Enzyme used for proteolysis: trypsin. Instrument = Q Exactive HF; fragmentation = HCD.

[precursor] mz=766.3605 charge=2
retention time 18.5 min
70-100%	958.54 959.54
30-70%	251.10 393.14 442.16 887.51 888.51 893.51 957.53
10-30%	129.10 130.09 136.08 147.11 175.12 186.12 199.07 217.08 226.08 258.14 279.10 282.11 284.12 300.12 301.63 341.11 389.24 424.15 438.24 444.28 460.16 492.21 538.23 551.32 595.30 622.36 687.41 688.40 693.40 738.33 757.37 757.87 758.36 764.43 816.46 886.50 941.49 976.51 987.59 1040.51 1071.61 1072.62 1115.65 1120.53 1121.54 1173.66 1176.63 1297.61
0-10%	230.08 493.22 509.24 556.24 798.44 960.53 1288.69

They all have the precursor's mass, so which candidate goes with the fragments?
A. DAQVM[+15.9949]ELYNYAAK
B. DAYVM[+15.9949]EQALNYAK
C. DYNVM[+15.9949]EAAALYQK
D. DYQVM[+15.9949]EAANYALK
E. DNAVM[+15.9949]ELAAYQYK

DYNVM[+15.9949]EAAALYQK, candidate C. b and y ions matched: 1 for A, 1 for B, 10 for C, 2 for D and 3 for E.

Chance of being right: 99%
Peak annotations: 129.10 is y1-H2O+ | 130.09 is y1-NH3+ | 136.08 is immonium Y | 147.11 is y1+ | 251.10 is a2+ | 258.14 is y2-NH3+ | 279.10 is b2+ | 393.14 is b3+ | 438.24 is y3+ | 492.21 is b4+ | 551.32 is y4+ | 622.36 is y5+ | 693.40 is y6+ | 764.43 is y7+ | 976.51 is y9-CH4SO+ | 1040.51 is y9+